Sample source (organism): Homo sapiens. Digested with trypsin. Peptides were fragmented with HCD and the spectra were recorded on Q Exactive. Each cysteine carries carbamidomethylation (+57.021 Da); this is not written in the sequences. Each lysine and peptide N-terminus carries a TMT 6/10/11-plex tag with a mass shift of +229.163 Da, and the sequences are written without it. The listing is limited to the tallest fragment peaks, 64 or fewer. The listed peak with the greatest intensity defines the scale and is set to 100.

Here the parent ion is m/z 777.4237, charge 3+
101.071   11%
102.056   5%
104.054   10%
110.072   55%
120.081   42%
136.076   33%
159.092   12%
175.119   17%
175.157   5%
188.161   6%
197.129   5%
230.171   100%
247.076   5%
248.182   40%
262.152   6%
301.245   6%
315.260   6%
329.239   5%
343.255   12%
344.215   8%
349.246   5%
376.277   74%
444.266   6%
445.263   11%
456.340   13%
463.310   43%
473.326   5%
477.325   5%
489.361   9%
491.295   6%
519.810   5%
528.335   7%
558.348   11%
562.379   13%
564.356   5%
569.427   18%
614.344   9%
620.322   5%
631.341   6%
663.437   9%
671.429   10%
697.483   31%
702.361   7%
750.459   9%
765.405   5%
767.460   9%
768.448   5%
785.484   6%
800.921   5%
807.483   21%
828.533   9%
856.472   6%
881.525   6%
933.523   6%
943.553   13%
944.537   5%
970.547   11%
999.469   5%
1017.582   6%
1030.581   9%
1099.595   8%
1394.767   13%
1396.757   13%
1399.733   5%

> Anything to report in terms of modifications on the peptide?
None to report.

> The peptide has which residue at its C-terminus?
Lysine, K.

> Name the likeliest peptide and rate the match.
LLLQMDSSATAYGSTVSK
How sure: highly likely

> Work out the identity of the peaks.
101.071 imm Q | 104.054 imm M | 136.076 imm Y | 230.171 whole tag | 315.260 a1 | 343.255 b1 | 376.277 y1 | 456.340 b2 | 463.310 y2 | 562.379 y3 | 569.427 b3 | 697.483 b4 | 750.459 y5 | 807.483 y6 | 828.533 b5 | 943.553 b6 | 970.547 y7 | 1030.581 b7

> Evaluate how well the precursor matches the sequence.
Theory gives m/z 777.4274; the error is then -4.8 ppm.